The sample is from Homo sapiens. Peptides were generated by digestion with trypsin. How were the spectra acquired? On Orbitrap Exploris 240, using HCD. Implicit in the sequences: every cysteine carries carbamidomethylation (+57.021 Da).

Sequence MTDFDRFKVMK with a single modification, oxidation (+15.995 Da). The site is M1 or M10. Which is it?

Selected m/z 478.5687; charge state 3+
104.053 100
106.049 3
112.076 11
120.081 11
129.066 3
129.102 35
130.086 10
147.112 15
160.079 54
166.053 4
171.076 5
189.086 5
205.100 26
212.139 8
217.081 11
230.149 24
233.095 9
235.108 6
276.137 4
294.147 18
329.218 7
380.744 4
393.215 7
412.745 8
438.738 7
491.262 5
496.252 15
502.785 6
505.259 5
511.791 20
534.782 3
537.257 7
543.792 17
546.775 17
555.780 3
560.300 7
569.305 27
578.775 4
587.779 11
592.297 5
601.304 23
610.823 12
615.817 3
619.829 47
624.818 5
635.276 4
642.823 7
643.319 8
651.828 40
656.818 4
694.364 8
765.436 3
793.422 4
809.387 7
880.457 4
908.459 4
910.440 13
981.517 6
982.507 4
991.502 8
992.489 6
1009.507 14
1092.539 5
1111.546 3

The peptide is MTDFDRFKVM(+15.99)K, with the modification on M10. The fragment evidence, y2 at 294.147, y9^2+ at 601.304 and y10^2+ at 651.828, agrees with M10 but not with M1.

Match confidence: 0.99
Labelled peaks:
y1: 147.112
y2: 294.147
y3: 393.215
y6^2+: 412.745
y8^2+: 543.792
y9^2+: 601.304
y10^2+: 651.828
b2: 233.095
y1-H2O: 129.102
y1-NH3: 130.086
y2-CH4SO: 230.149
y2-H2O: 276.137
y3-CH4SO: 329.218
y6-CH4SO^2+: 380.744
y8-CH4SO^2+: 511.791
y8-H2O^2+: 534.782
y9-CH4SO^2+: 569.305
y9-H2O^2+: 592.297
y10-CH4SO^2+: 619.829
y10-H2O^2+: 642.823
y10-NH3^2+: 643.319
a2: 205.100
immonium M: 104.053
immonium F: 120.081